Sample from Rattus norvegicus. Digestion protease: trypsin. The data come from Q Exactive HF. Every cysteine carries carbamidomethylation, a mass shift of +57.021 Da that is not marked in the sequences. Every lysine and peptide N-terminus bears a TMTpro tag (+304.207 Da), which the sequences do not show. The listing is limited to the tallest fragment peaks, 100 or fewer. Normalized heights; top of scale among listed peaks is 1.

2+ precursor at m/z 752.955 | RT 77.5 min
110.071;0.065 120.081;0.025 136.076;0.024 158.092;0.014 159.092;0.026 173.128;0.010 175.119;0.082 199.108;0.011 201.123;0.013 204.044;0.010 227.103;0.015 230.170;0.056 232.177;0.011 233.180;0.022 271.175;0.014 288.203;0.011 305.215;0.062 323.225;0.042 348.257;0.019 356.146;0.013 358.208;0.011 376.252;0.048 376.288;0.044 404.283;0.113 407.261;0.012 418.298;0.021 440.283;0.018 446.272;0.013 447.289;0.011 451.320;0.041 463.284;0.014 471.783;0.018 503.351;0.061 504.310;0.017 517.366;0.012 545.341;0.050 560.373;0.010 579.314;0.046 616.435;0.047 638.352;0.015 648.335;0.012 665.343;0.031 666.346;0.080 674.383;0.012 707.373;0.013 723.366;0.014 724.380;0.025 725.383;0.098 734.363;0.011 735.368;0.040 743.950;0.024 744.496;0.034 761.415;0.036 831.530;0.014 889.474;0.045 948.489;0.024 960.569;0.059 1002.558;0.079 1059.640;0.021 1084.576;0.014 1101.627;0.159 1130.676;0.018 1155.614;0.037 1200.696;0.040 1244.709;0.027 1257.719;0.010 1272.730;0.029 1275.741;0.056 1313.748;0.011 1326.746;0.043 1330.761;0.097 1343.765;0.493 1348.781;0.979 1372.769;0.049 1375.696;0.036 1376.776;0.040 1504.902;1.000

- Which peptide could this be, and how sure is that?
  VVLQSEVASLR, very strong

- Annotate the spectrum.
  175.119,y1
288.203,y2
446.272,y4
545.341,y5
674.383,y6
761.415,y7
889.474,y8
1002.558,y9
1101.627,y10
404.283,b1
503.351,b2
616.435,b3
744.496,b4
831.530,b5
960.569,b6
1059.640,b7
1130.676,b8
158.092,y1-NH3
271.175,y2-NH3
358.208,y3-NH3
376.288,a1
743.950,p-H2O 2+
1504.902,p
305.215,cleaved tag

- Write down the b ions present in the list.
  b1, b2, b3, b4, b5, b6, b7 and b8.

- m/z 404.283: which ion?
  That peak, m/z 404.283, is b1: the first residue (V), charge 1+.

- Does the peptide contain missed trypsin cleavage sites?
  Missed sites: 0.

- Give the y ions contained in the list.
  y1, y2, y4, y5, y6, y7, y8, y9 and y10.